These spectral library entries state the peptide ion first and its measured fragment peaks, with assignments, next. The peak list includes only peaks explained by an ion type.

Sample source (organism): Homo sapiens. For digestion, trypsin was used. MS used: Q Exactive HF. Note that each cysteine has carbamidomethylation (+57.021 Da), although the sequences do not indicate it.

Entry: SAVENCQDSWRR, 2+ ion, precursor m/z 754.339
(159.076,391) <b2+>
(175.119,936) <y1+>
(229.118,178) <internal VE>
(258.144,412) <b3+>
(275.078,100) <internal NC>
(314.194,59) <y2-NH3+>
(386.109,99) <internal ENC-H2O>
(404.123,128) <internal ENC>
(430.217,102) <internal SWR>
(501.228,60) <b5+>
(561.249,278) <y8++>
(587.306,297) <y4-NH3+>
(604.327,999) <y4+>
(675.300,108) <y10++>
(702.330,275) <y5-NH3+>
(745.324,99) <parent-H2O++>
(745.817,254) <parent-NH3++>
(830.391,239) <y6-NH3+>
(904.338,143) <b8+>
(990.414,216) <y7-NH3+>
(1104.469,389) <y8-NH3+>
(1233.507,428) <y9-NH3+>
(1332.570,99) <y10-NH3+>
(1333.561,316) <b11+>
Confidence in the match: confident

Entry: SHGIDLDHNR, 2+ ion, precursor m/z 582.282
(167.093,113) <internal HG-CO>
(175.118,146) <y1+>
(195.088,182) <internal HG>
(197.103,213) <a2+>
(207.087,78) <b2-H2O+>
(225.098,999) <b2+>
(264.108,51) <b3-H2O+>
(282.119,288) <b3+>
(289.161,26) <y2+>
(367.207,48) <a4+>
(395.203,59) <b4+>
(409.194,49) <y3-NH3+>
(423.200,38) <internal HGID>
(426.220,594) <y3+>
(510.230,55) <b5+>
(538.765,51) <y9++>
(541.245,76) <y4+>
(654.331,262) <y5+>
(738.336,46) <b7+>
(769.359,256) <y6+>
(882.436,126) <y7+>
(939.463,858) <y8+>
Confidence in the match: confident

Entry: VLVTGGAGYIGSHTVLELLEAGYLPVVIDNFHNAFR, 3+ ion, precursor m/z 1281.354
(175.119,68) <y1+>
(185.165,136) <a2+>
(197.129,72) <internal PV>
(201.124,53) <internal VT>
(213.160,219) <b2+>
(243.134,51) <internal LE>
(296.198,78) <internal PVV>
(507.267,63) <y4+>
(644.326,62) <y5+>
(714.873,123) <y12++>
(791.392,47) <y6+>
(905.437,220) <y7+>
(1020.465,122) <y8+>
(1133.546,177) <y9+>
(1232.617,123) <y10+>
(1313.676,44) <b14+>
(1411.704,63) <y12-NH3+>
(1412.736,97) <b15+>
(1428.741,999) <y12+>
(1525.818,62) <b16+>
(1541.828,175) <y13+>
(1654.861,69) <b17+>
(1704.880,78) <y14+>
(1761.916,140) <y15+>
(1832.926,56) <y16+>
(1833.938,74) <y16+ 13C>
Confidence in the match: confident

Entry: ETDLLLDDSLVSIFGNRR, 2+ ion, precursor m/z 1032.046
(175.119,247) <y1+>
(201.123,95) <internal SL>
(227.175,60) <internal LL>
(229.118,58) <internal DL>
(328.113,126) <b3-H2O+>
(342.203,56) <internal DLL>
(346.124,258) <b3+>
(441.199,140) <b4-H2O+>
(459.207,210) <b4+>
(485.257,116) <y4-NH3+>
(554.283,104) <b5-H2O+>
(572.293,157) <b5+>
(574.829,999) <y10++>
(623.835,59) <y11-NH3++>
(632.341,919) <y11++>
(649.349,59) <y5+>
(685.378,55) <b6+>
(745.408,57) <y6-NH3+>
(746.400,71) <y13++>
(832.442,227) <y7-NH3+>
(849.468,95) <y7+>
(859.483,481) <y15++>
(916.998,65) <y16++>
(931.510,115) <y8-NH3+>
(967.527,75) <y17++>
(1023.035,614) <parent-H2O++>
(1131.629,121) <y10-NH3+>
(1148.653,181) <y10+>
(1246.660,121) <y11-NH3+>
(1263.678,78) <y11+>
(1361.679,209) <y12-NH3+>
(1378.709,79) <y12+>
(1474.766,212) <y13-NH3+>
(1587.860,74) <y14-NH3+>
Confidence in the match: confident

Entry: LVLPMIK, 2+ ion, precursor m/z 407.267
(147.113,126) <y1+>
(183.149,113) <internal LP-CO>
(185.165,999) <a2+>
(201.106,132) <internal PM-CO>
(211.144,107) <internal LP>
(213.160,392) <b2+>
(229.100,431) <internal PM>
(242.184,34) <y2-H2O+>
(260.197,344) <y2+>
(310.212,25) <internal VLP>
(342.184,392) <internal LPM>
(391.238,131) <y3+>
(455.271,36) <internal LPMI>
(488.289,687) <y4+>
(601.374,443) <y5+>
(700.440,49) <y6+>
Confidence in the match: confident